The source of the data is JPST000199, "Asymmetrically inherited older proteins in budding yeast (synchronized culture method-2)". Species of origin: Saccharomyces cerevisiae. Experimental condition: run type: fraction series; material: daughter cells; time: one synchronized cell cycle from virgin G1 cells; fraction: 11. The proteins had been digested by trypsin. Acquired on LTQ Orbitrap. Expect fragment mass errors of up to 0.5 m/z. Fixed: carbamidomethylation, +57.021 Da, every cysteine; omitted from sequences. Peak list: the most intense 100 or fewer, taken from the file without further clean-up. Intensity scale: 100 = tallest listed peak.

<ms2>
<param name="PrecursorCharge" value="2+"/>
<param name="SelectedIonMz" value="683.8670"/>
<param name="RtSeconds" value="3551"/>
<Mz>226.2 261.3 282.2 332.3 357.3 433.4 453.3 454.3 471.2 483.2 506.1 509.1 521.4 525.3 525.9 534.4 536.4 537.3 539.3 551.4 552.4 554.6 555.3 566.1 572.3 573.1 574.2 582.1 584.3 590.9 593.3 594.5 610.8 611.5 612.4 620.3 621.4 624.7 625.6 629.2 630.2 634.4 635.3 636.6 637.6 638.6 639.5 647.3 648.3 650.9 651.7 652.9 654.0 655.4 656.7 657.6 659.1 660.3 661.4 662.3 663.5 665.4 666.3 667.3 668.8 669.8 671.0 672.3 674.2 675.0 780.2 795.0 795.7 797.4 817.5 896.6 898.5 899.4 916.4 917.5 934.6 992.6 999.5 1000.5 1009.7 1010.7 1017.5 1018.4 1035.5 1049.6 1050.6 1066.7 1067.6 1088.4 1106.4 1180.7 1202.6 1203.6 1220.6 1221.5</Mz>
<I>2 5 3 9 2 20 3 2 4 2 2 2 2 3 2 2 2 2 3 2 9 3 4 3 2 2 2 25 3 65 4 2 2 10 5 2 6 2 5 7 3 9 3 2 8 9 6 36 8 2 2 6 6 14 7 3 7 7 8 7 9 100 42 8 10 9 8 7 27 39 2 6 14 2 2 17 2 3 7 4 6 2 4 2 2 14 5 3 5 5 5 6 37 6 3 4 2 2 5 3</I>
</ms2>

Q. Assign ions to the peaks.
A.
- b3-H2O, 282.2
- b5-H2O, 453.3
- y5, 552.4
- b6-NH3, 555.3
- y11-H2O^2, 582.1
- y11^2, 590.9
- y12^2, 634.4
- y6-NH3, 663.5
- p-H2O^2, 675.0
- y7, 795.7
- b8-H2O, 797.4
- y8, 896.6
- y9-H2O, 992.6
- y9, 1010.7
- y10-H2O, 1049.6
- y10, 1067.6
- y11, 1180.7

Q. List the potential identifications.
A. VSIGNTDQLTANK[Label:13C(6)]
Assignment confidence: 95%
Alternative assignments: VSIGNTDQTLANK[Label:13C(6)] (prob. 5%)
These differ by one swap of neighbours.

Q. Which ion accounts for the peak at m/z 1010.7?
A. The ion observed at m/z 1010.7 is y9. It represents the last 9 residues (NTDQLTANK), charge 1+.